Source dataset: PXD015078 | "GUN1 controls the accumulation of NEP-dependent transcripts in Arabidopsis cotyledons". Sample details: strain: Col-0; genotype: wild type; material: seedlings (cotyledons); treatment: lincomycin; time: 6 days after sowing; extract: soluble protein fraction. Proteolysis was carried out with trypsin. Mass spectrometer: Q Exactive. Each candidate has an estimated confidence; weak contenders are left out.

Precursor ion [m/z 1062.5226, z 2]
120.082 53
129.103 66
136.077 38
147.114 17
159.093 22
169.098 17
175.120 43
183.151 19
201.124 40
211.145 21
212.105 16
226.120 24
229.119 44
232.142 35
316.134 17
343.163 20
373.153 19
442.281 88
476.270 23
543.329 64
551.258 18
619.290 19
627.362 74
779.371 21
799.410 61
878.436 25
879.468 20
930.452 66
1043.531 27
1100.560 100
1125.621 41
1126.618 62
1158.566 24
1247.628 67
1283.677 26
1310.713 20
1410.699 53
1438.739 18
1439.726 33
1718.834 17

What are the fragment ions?
y(1)	175.120
y(2)	232.142
y(4)	442.281
y(6)	627.362
y(8)	799.410
y(9)	930.452
y(10)	1043.531
y(11)	1100.560
y(12)	1247.628
y(13)	1410.699
y(14)++	779.371
b(2)	229.119
y(17)-CH4SO	1718.834
a(2)	201.124
internal PA	169.098
internal PI-CO	183.151
internal PI	211.145
internal QP	226.120
internal PAM[+15.9949]	316.134
immonium F	120.082
immonium Y	136.077

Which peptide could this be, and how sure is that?
DLIGPAM[+15.9949]YFGLMGDGQPIGR (confidence 99%)

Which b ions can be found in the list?
b2.

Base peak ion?
The peak at m/z 1100.560 is assigned to y(11), which represents the last 11 residues (GLMGDGQPIGR), charge 1+.